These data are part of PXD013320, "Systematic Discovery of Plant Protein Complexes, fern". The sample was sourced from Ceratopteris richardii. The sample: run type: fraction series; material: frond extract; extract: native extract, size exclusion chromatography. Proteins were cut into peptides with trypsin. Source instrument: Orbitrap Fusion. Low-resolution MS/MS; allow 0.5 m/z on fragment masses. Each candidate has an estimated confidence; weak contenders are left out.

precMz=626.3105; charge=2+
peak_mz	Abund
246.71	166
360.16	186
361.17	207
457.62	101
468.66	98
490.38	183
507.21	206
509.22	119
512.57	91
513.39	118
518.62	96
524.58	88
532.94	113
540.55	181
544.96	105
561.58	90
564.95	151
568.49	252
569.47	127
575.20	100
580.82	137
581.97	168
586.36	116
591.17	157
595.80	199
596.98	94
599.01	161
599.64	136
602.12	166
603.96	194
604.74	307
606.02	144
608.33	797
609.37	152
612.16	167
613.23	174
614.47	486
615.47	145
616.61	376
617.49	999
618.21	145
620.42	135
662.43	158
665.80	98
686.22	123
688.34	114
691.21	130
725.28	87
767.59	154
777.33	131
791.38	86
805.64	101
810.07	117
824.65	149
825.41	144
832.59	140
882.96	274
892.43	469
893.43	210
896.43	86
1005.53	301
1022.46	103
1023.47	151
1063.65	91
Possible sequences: {"DMITETAETLK": "99%"}
Calculated monoisotopic mass: 1250.6064 Da
Bonds covered: 7 of 10
Protein's organism: Ceratopteris richardii
Precursor neutral mass: 1250.606 Da
Residues the ladder does not order: D1-M2, T9-K11
Fragment annotation: {"y3": 361.17, "y4": 490.38, "y6": 662.43, "y7": 791.38, "y8": 892.43, "y9": 1005.53, "b3": 360.16, "b6": 691.21, "prec-H2O^2+": 617.49, "y8 iso1": 893.43}